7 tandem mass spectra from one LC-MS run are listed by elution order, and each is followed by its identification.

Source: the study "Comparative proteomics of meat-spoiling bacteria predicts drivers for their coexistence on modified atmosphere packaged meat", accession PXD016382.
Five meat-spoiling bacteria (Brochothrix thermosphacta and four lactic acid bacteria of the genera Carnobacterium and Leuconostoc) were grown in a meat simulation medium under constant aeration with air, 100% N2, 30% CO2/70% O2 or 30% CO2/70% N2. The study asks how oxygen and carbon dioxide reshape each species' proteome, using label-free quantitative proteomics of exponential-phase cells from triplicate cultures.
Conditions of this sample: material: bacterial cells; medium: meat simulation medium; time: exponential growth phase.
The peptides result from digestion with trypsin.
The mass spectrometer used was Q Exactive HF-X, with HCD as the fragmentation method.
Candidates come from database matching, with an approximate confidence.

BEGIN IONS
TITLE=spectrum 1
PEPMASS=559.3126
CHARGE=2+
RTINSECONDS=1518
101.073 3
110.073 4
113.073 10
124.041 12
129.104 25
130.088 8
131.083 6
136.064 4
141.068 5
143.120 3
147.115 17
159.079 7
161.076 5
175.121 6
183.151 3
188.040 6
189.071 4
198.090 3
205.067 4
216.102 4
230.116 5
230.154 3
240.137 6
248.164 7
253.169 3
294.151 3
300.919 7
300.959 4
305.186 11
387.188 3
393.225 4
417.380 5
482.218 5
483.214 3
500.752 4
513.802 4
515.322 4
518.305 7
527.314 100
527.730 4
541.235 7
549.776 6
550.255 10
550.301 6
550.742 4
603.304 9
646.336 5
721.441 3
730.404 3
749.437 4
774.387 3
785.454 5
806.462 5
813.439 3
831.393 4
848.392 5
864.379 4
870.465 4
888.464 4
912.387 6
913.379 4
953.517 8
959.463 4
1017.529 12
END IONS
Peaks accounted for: 147.115 y1 +K; 248.164 y2 +T; 305.186 y3 +G; 515.322 y5 +PI; 603.304 b5; 813.439 b7 +PI; 870.465 b8 +G; 129.104 y1-H2O; 130.088 y1-NH3; 230.154 y2-H2O; 253.169 b2-NH3; 749.437 b7-CH4SO; 806.462 b8-CH4SO; 527.314 precursor-CH4SO²⁺
Candidate: LREGM[+15.9949]PIGTK
P(correct): 0.90
Alternative assignments: nothing close
Molecular formula: C47H84N14O15S | Cleavages seen: 4 of 9 | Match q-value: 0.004

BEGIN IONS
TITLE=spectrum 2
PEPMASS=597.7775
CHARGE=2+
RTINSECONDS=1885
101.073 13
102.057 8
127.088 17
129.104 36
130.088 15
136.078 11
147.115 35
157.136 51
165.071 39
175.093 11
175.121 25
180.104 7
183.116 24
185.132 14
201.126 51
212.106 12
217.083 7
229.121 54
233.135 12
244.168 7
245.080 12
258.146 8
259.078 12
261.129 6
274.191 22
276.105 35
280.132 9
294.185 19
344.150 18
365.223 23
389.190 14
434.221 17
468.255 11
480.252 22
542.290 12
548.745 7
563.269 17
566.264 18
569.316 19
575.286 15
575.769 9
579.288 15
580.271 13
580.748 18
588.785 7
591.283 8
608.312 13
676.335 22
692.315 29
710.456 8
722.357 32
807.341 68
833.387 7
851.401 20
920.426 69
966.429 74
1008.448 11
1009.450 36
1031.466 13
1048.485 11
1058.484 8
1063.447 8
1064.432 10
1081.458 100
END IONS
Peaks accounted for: 147.115 y1 +K; 294.185 y2 +F; 365.223 y3 +A; 480.252 y4 +D; 608.312 y5 +Q; 722.357 y6 +N; 851.401 y7 +E; 966.429 y8 +D; 1081.458 y9 +D; 229.121 b2 +ID; 344.150 b3 +D; 129.104 y1-H2O; 130.088 y1-NH3; 591.283 y5-NH3; 833.387 y7-H2O; 1063.447 y9-H2O; 1064.432 y9-NH3; 201.126 a2; 101.073 Q immonium; 102.057 E immonium
Candidate: IDDENQDAFK
P(correct): 0.99
Alternative assignments: nothing close
Molecular formula: C50H75N13O21 | Cleavages seen: 9 of 9 | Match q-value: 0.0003 | From protein: tRNA uridine(34) hydroxylase (trhO, A0AAW9K540)
Probable co-eluting peptide: M[+15.9949]QLDEEMQR, charge 2, m/z 598.27; its peaks: 175.121 y1; 276.105 b2; 389.190 b3; 434.221 y3; 563.269 y4; 692.315 y5; 807.341 y6; 920.426 y7; 1048.485 y8

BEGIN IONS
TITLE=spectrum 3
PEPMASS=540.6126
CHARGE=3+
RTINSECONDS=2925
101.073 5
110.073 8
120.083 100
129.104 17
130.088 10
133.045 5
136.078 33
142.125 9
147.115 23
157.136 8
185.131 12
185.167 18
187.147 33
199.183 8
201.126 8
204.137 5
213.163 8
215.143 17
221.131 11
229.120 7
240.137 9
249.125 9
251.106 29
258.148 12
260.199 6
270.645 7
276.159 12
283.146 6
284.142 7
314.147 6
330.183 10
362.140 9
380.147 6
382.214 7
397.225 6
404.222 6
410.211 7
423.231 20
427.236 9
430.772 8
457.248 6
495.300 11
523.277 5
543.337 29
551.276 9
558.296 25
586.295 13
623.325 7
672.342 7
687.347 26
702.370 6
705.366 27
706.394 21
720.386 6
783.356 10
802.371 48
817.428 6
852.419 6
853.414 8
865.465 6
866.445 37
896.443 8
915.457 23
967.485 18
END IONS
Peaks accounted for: 147.115 y1 +K; 276.159 y2 +E; 423.231 y3 +F; 586.295 y4 +Y; 687.347 y5 +T; 802.371 y6 +D; 915.457 y7 +I; 258.148 b2 +KE; 457.248 b4 +AQ; 558.296 b5 +T; 705.366 b6 +F; 129.104 y1-H2O; 130.088 y1-NH3; 240.137 b2-H2O; 270.645 b5-H2O²⁺; 201.126 internal ID-CO; 221.131 internal TF-CO; 229.120 internal ID; 249.125 internal TF; 362.140 internal DTY-H2O; 380.147 internal DTY; 101.073 Q immonium; 120.083 F immonium; 136.078 Y immonium
Candidate: KEAQTFIDTYFEK
P(correct): 0.99
Alternative assignments: nothing close
Molecular formula: C75H110N16O24 | Cleavages seen: 10 of 12 | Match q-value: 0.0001 | From protein: DNA polymerase I (polA, A0AAW9K2K1)
Probable co-eluting peptide: IALC[+57.0215]DLYGR, charge 2, m/z 540.79; its peaks: 185.131 b2; 623.325 y5; 783.356 y6; 896.443 y7; 967.485 y8

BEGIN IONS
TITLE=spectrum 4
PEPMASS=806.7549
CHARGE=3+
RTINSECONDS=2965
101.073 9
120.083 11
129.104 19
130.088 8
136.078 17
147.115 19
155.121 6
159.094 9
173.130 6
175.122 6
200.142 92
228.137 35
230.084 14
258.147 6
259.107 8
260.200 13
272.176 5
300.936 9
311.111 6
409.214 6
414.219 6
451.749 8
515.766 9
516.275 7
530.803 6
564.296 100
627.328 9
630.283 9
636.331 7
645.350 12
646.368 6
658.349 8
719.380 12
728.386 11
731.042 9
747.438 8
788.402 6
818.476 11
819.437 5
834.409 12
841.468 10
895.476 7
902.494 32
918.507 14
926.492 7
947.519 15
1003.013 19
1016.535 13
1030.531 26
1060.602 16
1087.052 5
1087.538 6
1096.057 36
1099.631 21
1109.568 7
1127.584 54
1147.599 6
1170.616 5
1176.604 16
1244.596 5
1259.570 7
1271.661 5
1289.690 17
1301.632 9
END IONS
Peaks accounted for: 147.115 y1 +K; 260.200 y2 +L; 902.494 y8; 451.749 y8²⁺; 1016.535 y9 +N; 1147.599 y10 +M; 895.476 y17²⁺; 1109.568 y21²⁺; 258.147 b3 +SLG; 728.386 b7; 841.468 b8 +I; 1170.616 b12; 1271.661 b13 +T; 636.331 b13²⁺; 129.104 y1-H2O; 130.088 y1-NH3; 788.402 y7-NH3; 627.328 b13-H2O²⁺; 173.130 a2; 101.073 Q immonium; 136.078 Y immonium
Candidate: SLGAHYVISGGQTMNPSTEDILK
P(correct): 0.90
Alternative assignments: nothing close
Molecular formula: C104H168N28O36S | Cleavages seen: 11 of 22 | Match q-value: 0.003 | From protein: DAK2 domain-containing protein (RAK27_17205, A0AAW9K3M9)

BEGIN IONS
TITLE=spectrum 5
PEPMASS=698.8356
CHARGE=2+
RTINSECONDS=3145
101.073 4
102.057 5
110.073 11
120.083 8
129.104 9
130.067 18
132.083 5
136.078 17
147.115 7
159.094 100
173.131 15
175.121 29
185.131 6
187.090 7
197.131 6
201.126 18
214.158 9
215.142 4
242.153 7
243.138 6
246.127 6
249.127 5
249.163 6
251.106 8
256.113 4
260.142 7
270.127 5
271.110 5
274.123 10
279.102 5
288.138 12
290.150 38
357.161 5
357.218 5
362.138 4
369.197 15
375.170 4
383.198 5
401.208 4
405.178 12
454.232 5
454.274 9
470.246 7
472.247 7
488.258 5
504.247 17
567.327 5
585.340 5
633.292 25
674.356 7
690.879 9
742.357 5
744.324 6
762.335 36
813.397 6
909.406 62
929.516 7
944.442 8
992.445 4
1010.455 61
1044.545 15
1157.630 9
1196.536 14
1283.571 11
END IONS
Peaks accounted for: 175.121 y1 +R; 290.150 y2 +D; 405.178 y3 +D; 504.247 y4 +V; 633.292 y5 +E; 762.335 y6 +E; 909.406 y7 +F; 1010.455 y8 +T; 1196.536 y9 +W; 1283.571 y10 +S; 201.126 b2 +LS; 488.258 b4 +WT; 744.324 y6-H2O; 992.445 y8-H2O; 369.197 b3-H2O; 470.246 b4-H2O; 173.131 a2; 246.127 internal SW-CO; 249.127 internal TF; 256.113 internal SW-H2O; 260.142 internal WT-CO; 270.127 internal WT-H2O; 274.123 internal SW; 288.138 internal WT; 357.161 internal SWT-H2O; 375.170 internal SWT; 102.057 E immonium; 120.083 F immonium; 159.094 W immonium
Candidate: LSWTFEEVDDR
P(correct): 0.99
Alternative assignments: nothing close
Molecular formula: C62H89N15O22 | Cleavages seen: 10 of 10 | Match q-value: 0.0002 | From protein: Glutamate dehydrogenase (gdhA, A0AAW9K6Q1)

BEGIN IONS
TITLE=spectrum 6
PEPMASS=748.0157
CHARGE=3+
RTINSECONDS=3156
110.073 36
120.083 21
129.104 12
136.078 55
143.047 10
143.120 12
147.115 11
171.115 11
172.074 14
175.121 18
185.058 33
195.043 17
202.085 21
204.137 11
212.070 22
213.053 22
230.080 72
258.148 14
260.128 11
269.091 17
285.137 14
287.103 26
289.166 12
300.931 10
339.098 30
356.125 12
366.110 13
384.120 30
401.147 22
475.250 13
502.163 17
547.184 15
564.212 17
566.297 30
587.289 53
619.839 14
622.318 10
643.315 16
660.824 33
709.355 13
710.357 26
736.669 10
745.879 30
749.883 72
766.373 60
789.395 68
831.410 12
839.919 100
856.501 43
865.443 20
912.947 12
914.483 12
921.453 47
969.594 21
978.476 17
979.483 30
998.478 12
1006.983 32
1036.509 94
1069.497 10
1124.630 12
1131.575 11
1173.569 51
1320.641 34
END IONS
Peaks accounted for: 175.121 y1 +R; 289.166 y2 +N; 475.250 y3 +W; 622.318 y4 +F; 709.355 y5 +S; 766.373 y6 +G; 865.443 y7 +V; 979.483 y8 +N; 1036.509 y9 +G; 1173.569 y10 +H; 587.289 y10²⁺; 1320.641 y11 +F; 660.824 y11²⁺; 710.357 y12²⁺ +V; 745.879 y13²⁺ +A; 789.395 y14²⁺ +S; 839.919 y15²⁺ +T; 921.453 y16²⁺ +Y; 978.476 y17²⁺ +N; 1006.983 y18²⁺ +G; 230.080 b2 +DN; 287.103 b3 +G; 401.147 b4 +N; 564.212 b5 +Y; 831.410 y15-NH3²⁺; 912.947 y16-NH3²⁺; 998.478 y18-NH3²⁺; 212.070 b2-H2O; 213.053 b2-NH3; 269.091 b3-H2O; 384.120 b4-NH3; 547.184 b5-NH3; 202.085 a2; 143.120 internal AV-CO; 171.115 internal AV; 172.074 internal NG; 258.148 internal SAV; 260.128 internal TSA; 285.137 internal FH; 110.073 H immonium; 120.083 F immonium; 136.078 Y immonium
Candidate: DNGNYTSAVFHGNVGSFWNR
P(correct): 0.99
Alternative assignments: nothing close
Molecular formula: C99H136N30O31 | Cleavages seen: 18 of 19 | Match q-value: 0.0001

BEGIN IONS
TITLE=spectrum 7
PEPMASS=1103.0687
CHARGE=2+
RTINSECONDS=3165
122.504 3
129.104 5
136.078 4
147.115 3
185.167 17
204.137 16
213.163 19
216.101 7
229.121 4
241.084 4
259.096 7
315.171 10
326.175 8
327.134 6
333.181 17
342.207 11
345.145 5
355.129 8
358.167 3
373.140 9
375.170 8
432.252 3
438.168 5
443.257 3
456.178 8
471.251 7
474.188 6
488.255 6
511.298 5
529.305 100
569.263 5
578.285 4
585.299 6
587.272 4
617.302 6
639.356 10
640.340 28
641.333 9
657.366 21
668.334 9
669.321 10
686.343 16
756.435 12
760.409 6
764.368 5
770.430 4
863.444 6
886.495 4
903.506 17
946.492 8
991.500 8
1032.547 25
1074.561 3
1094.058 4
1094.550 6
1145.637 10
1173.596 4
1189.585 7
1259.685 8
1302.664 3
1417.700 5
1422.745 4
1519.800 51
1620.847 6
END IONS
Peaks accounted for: 147.115 y1 +K; 204.137 y2 +G; 333.181 y3 +E; 432.252 y4 +V; 529.305 y5 +P; 657.366 y6 +Q; 756.435 y7 +V; 903.506 y8 +F; 1032.547 y9 +E; 1145.637 y10 +I; 1259.685 y11 +N; 1422.745 y12 +Y; 1519.800 y13 +P; 760.409 y13²⁺; 1620.847 y14 +T; 213.163 b2 +LV; 342.207 b3 +E; 471.251 b4 +E; 585.299 b5 +N; 686.343 b6 +T; 1173.596 b10; 129.104 y1-H2O; 315.171 y3-H2O; 511.298 y5-H2O; 639.356 y6-H2O; 640.340 y6-NH3; 668.334 b6-H2O; 669.321 b6-NH3; 185.167 a2; 443.257 a4; 1094.058 precursor-H2O²⁺; 1094.550 precursor-NH3²⁺; 216.101 internal NT; 229.121 internal VE; 241.084 internal EE-H2O; 259.096 internal EE; 326.175 internal PVE; 327.134 internal ENT-H2O; 345.145 internal ENT; 355.129 internal EEN-H2O; 358.167 internal VEE; 373.140 internal EEN; 375.170 internal PYN; 474.188 internal EENT; 488.255 internal PYNI; 617.302 internal PYNIE; 764.368 internal PYNIEF; 136.078 Y immonium
Candidate: LVEENTPYNIEFVQPVEGK
P(correct): 0.99
Alternative assignments: nothing close
Molecular formula: C100H153N23O33 | Cleavages seen: 17 of 18 | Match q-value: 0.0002